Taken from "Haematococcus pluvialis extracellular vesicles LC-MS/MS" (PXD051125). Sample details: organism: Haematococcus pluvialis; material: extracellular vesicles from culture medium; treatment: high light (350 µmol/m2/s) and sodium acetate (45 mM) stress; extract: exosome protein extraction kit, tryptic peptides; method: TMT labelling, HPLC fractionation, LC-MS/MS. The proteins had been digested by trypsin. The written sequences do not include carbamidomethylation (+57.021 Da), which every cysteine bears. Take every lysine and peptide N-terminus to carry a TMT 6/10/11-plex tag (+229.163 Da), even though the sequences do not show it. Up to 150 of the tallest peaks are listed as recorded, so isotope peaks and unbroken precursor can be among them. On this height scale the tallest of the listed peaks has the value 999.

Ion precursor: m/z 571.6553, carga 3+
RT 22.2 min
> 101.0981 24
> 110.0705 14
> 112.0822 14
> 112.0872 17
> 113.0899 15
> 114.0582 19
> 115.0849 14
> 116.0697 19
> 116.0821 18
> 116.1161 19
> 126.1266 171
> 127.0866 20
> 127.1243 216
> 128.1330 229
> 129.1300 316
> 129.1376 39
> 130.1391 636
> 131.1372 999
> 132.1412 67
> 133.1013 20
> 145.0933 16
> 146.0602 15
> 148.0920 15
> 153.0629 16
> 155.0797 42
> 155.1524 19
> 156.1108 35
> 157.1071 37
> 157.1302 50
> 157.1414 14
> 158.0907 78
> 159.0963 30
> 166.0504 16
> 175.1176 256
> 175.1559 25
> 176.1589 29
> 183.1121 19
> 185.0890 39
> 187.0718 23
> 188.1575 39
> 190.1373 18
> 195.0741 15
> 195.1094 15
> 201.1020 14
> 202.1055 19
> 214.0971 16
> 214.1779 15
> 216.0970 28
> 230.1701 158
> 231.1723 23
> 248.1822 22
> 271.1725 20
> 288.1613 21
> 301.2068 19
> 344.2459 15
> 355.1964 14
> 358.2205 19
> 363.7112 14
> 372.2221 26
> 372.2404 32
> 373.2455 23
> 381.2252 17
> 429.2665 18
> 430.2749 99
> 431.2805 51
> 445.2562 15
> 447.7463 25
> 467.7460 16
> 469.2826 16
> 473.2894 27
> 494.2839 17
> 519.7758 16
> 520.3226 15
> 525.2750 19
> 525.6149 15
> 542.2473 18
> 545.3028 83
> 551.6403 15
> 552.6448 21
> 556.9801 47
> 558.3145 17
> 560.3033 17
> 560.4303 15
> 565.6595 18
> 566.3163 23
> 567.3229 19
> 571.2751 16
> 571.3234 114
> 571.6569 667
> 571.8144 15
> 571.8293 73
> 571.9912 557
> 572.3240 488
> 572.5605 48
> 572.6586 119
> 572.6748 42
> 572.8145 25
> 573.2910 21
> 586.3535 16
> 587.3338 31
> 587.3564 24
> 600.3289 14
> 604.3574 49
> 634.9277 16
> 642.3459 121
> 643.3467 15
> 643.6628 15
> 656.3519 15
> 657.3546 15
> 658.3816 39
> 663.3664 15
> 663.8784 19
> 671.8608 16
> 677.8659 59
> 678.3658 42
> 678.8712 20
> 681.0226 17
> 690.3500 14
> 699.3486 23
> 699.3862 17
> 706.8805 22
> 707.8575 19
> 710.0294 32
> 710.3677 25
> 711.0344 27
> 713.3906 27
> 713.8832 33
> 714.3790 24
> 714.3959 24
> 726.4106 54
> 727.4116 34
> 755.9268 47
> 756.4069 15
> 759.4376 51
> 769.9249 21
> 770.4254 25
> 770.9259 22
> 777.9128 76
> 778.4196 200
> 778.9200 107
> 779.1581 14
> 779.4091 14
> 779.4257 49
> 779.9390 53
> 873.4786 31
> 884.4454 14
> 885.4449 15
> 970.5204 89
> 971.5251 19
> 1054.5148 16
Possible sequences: {"AATNRPNTIDAALR": 0.99}
Modified residues: only the fixed ones; Calculated mass: 1711.9532 Da; Precursor error: -5.3 ppm; Bonds covered: 13 of 13; Stretches of unproven order: none
Fragment matches: 112.0872 = immonium R-NH3; 126.1266 = tag reporter; 127.1243 = tag reporter; 128.1330 = tag reporter; 129.1300 = tag reporter; 129.1376 = tag reporter; 130.1391 = tag reporter; 131.1372 = tag reporter; 132.1412 = tag reporter iso1; 157.1071 = y1-H2O; 158.0907 = y1-NH3; 175.1176 = y1; 230.1701 = whole tag; 231.1723 = whole tag iso1; 271.1725 = y2-NH3; 301.2068 = b1; 344.2459 = a2; 363.7112 = b5-NH3^2+; 372.2221 = b5^2+; 372.2404 = b2; 430.2749 = y4; 431.2805 = y4 iso1; 473.2894 = b3; 519.7758 = b8-NH3^2+; 545.3028 = y5; 565.6595 = p-H2O^3+; 571.6569 = p^3+; 571.9912 = p^3+ iso1; 572.3240 = p^3+ iso2; 572.6586 = p^3+ iso3; 587.3338 = b4; 642.3459 = b10^2+; 658.3816 = y6; 677.8659 = b11^2+; 678.3658 = b11^2+ iso1; 678.8712 = b11^2+ iso2; 706.8805 = y13^2+; 713.3906 = b12^2+; 726.4106 = b5-NH3; 727.4116 = b5-NH3 iso1; 759.4376 = y7; 769.9249 = b13^2+; 770.4254 = b13^2+ iso1; 770.9259 = b13^2+ iso2; 873.4786 = y8; 970.5204 = y9; 971.5251 = y9 iso1